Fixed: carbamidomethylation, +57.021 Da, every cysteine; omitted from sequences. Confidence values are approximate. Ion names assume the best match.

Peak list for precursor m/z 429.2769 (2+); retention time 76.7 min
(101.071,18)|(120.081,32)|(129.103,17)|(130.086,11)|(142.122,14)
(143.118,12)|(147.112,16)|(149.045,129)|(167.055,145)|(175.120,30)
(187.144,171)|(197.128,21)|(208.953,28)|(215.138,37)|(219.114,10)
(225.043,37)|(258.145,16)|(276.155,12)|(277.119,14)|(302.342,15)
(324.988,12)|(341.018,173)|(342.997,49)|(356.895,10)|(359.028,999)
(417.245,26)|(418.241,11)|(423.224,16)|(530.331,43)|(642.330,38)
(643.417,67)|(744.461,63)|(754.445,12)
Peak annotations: y1 (175.120) | y3 (417.245) | y4 (530.331) | y5 (643.417) | y6 (744.461) | b2 (215.138) | b2-H2O (197.128) | a2 (187.144)
Proposed peptide: ITLLLER 98%
Modified residues: none; Elemental formula: C39H72N10O11; Monoisotopic mass: 856.5382 Da; Share of listed intensity explained: 20%; Precursor neutral mass: 856.539 Da

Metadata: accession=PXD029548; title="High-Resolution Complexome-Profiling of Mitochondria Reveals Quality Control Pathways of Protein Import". Derived from Saccharomyces cerevisiae. For digestion, trypsin was used. What were the spectra measured on? Orbitrap Exploris 480.